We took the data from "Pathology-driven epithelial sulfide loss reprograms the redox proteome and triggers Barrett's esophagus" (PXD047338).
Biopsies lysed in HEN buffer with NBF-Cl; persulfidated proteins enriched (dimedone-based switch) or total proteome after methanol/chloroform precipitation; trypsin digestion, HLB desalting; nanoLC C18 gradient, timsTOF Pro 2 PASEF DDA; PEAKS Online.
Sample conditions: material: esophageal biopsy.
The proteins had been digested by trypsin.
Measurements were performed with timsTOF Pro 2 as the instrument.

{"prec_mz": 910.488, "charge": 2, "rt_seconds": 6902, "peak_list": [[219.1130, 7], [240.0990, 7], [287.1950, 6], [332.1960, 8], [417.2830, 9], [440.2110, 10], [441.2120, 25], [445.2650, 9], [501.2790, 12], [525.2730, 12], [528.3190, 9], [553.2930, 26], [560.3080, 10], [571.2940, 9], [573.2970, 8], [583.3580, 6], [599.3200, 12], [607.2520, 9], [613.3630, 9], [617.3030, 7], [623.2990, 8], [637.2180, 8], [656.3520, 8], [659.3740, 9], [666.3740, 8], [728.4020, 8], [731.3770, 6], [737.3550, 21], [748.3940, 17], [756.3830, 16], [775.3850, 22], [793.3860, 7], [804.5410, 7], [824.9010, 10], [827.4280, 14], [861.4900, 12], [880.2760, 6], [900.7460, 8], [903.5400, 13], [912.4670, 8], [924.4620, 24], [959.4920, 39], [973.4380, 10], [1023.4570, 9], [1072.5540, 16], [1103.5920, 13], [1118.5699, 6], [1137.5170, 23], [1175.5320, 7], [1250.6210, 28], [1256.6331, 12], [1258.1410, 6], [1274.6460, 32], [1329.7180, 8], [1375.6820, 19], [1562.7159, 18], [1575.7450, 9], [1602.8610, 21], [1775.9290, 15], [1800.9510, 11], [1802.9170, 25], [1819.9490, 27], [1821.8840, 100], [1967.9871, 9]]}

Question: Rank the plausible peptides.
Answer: FALITW(+15.99)IGENVSGLQR
Estimated confidence: 0.90

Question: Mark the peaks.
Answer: 219.1130 is b(2); 332.1960 is b(3); 528.3190 is b(5)-H2O; 560.3080 is y(5); 659.3740 is y(6); 748.3940 is b(6); 756.3830 is y(7)-NH3; 861.4900 is b(7); 959.4920 is y(9); 1072.5540 is y(10); 1256.6331 is y(11)-H2O; 1274.6460 is y(11); 1375.6820 is y(12); 1819.9490 is prec

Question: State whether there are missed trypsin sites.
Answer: The peptide contains none.